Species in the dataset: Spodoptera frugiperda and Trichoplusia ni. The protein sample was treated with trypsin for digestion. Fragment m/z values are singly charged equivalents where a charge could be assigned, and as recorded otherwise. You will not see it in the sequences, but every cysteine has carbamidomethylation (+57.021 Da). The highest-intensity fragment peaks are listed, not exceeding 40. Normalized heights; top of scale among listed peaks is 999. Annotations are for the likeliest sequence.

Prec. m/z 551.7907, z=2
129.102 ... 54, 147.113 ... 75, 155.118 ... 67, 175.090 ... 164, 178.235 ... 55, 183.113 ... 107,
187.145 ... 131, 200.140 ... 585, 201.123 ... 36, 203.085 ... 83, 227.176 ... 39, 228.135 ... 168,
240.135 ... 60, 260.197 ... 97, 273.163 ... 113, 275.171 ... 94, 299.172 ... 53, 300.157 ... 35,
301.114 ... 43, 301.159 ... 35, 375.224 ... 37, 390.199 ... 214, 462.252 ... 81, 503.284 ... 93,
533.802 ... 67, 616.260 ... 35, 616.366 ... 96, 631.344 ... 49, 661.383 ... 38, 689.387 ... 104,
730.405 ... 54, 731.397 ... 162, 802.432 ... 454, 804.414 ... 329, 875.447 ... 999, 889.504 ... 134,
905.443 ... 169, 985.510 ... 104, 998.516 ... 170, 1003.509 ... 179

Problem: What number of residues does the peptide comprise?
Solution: Length: 10 residues.

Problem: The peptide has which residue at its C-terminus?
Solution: It is lysine (K).

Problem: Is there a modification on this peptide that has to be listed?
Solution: No, there is none to report.

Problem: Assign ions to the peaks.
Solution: 875.447 = y8; 200.140 = a2; 804.414 = y7; 228.135 = b2; 183.113 = int(LS-H2O); 689.387 = y6; 260.197 = y2; 462.252 = y4; 147.113 = y1; 129.102 = y1-H2O; 299.172 = b3; 301.114 = int(ADN); 375.224 = y3; 201.123 = int(LS); 300.157 = int(LAD)

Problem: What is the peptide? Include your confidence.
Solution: {"NLADNLSDLK": 0.99}

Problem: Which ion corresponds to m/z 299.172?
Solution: It is b3 at m/z 299.172: the first 3 residues (NLA), charge 1+.

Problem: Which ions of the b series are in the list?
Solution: b2 and b3.